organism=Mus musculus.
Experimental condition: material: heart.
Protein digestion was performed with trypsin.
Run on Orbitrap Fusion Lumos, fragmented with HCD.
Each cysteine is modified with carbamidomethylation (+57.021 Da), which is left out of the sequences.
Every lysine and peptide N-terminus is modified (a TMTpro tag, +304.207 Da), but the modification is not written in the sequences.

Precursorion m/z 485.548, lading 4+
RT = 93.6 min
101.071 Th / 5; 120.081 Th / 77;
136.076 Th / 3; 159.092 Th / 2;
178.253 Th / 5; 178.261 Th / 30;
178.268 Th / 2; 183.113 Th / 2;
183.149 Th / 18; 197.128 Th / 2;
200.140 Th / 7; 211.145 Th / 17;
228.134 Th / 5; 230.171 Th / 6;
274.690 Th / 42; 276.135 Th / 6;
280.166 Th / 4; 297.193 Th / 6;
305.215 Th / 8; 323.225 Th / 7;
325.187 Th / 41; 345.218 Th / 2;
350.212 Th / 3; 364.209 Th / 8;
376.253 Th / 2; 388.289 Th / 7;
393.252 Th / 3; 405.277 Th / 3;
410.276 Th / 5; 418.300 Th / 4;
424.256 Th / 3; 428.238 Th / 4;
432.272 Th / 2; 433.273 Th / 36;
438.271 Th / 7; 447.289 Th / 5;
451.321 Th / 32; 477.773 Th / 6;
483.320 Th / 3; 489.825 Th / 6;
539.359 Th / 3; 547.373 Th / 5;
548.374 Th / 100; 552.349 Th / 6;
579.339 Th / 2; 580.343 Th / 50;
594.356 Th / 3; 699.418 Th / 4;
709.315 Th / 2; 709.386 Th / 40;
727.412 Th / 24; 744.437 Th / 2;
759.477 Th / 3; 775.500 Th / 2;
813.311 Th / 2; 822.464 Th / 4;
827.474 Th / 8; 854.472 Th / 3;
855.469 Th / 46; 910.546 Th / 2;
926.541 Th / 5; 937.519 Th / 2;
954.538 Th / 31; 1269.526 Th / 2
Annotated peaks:
* 101.071 = imm. Q
* 120.081 = imm. F
* 183.149 = internal PL-CO
* 197.128 = internal VP
* 200.140 = internal QV-CO
* 211.145 = internal PL
* 228.134 = internal QV
* 274.690 = y2 2+
* 276.135 = internal FQ
* 305.215 = tag ion
* 325.187 = internal QVP
* 405.277 = a1
* 424.256 = internal VPLN
* 433.273 = b1
* 438.271 = internal QVPL
* 451.321 = y1
* 548.374 = y2
* 552.349 = a2
* 580.343 = b2
* 699.418 = a3
* 727.412 = b3
* 775.500 = y4
* 827.474 = a4
* 855.469 = b4
* 926.541 = a5
* 937.519 = b5-NH3
* 954.538 = b5
Candidate: QFFQVPLNIPK [99%]
Monoisotopic mass: 1938.1588 Da
Matched intensity: 75%
Bond coverage: 8 of 10
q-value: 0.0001
Stretches of unproven order: P6-L7, N8-I9